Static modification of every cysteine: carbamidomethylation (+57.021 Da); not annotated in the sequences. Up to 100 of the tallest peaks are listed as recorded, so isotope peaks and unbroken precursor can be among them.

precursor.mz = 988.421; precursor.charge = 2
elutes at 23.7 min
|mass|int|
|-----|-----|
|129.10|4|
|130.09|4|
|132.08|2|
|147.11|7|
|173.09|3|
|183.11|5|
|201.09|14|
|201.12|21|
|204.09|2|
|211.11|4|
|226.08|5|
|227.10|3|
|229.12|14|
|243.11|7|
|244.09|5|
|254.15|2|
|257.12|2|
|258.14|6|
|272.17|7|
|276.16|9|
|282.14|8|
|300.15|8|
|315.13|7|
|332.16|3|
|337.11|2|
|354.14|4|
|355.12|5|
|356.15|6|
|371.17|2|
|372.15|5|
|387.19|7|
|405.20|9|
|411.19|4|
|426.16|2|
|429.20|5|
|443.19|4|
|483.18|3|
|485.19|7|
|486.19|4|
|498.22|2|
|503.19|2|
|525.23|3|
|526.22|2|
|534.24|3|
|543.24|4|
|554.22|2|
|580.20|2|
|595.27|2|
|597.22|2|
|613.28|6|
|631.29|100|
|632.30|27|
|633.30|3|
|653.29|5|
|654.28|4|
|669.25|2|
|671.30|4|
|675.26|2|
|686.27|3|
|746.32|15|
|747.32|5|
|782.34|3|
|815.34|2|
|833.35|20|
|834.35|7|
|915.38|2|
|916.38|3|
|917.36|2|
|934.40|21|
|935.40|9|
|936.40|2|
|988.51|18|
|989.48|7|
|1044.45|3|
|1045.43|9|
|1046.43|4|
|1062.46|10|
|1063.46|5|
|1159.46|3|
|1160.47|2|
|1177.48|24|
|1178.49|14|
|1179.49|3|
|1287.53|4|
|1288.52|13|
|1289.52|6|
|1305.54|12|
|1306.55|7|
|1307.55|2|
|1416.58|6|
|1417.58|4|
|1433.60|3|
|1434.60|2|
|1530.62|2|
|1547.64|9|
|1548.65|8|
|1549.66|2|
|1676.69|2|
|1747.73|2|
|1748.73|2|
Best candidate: EVAENQQN[Deamidated]QTSDPEEEK
Certainty: very high, 99%
Modifications: deamidation on N8
Theoretical neutral mass: 1974.8290 Da
Intensity explained: 88%
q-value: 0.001
Source protein: Protein 4.1 (EPB41L2, A0A3Q1LWK1)
Position in protein: 29-45
Protein's organism: Bos taurus
Ion assignments: 129.10 -> y1-H2O | 130.09 -> y1-NH3 | 147.11 -> y1 | 173.09 -> internal AE-CO | 201.09 -> internal AE | 201.12 -> a2 | 211.11 -> b2-H2O | 226.08 -> internal EN-H2O | 227.10 -> internal PE | 229.12 -> b2 | 243.11 -> internal NQ | 244.09 -> internal EN | 257.12 -> internal QQ | 258.14 -> y2-H2O | 276.16 -> y2 | 282.14 -> b3-H2O | 300.15 -> b3 | 315.13 -> internal AEN | 354.14 -> internal ENQ-H2O | 356.15 -> internal PEE | 371.17 -> internal NQQ | 372.15 -> internal ENQ | 387.19 -> y3-H2O | 405.20 -> y3 | 411.19 -> b4-H2O | 429.20 -> b4 | 443.19 -> internal AENQ | 485.19 -> internal PEEE | 486.19 -> internal NQQN[Deamidated] | 525.23 -> b5-H2O | 526.22 -> b5-NH3 | 534.24 -> y4 | 543.24 -> b5 | 613.28 -> y5-H2O | 631.29 -> y5 | 632.30 -> y5 iso1 | 633.30 -> y5 iso2 | 653.29 -> b6-H2O | 654.28 -> b6-NH3 | 671.30 -> b6 | 746.32 -> y6 | 747.32 -> y6 iso1 | 782.34 -> b7-NH3 | 815.34 -> y7-H2O | 833.35 -> y7 | 834.35 -> y7 iso1 | 915.38 -> y16-NH3^2 | 916.38 -> y8-H2O | 934.40 -> y8 | 935.40 -> y8 iso1 | 936.40 -> y8 iso2 | 1044.45 -> y9-H2O | 1045.43 -> y9-NH3 | 1046.43 -> y9-NH3 iso1 | 1062.46 -> y9 | 1063.46 -> y9 iso1 | 1159.46 -> y10-H2O | 1160.47 -> y10-H2O iso1 | 1177.48 -> y10 | 1178.49 -> y10 iso1 | 1179.49 -> y10 iso2 | 1287.53 -> y11-H2O | 1288.52 -> y11-NH3 | 1289.52 -> y11-NH3 iso1 | 1305.54 -> y11 | 1306.55 -> y11 iso1 | 1307.55 -> y11 iso2 | 1416.58 -> y12-NH3 | 1417.58 -> y12-NH3 iso1 | 1433.60 -> y12 | 1434.60 -> y12 iso1 | 1530.62 -> y13-NH3 | 1547.64 -> y13 | 1548.65 -> y13 iso1 | 1549.66 -> y13 iso2 | 1676.69 -> y14 | 1747.73 -> y15 | 1748.73 -> y15 iso1

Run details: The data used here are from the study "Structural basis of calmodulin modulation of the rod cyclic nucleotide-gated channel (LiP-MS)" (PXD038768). The sample originates from Bos taurus. Sample details: material: rod outer segment membranes. The enzyme used for digestion was trypsin. MS instrument: Orbitrap Exploris 480 | fragmentation: HCD.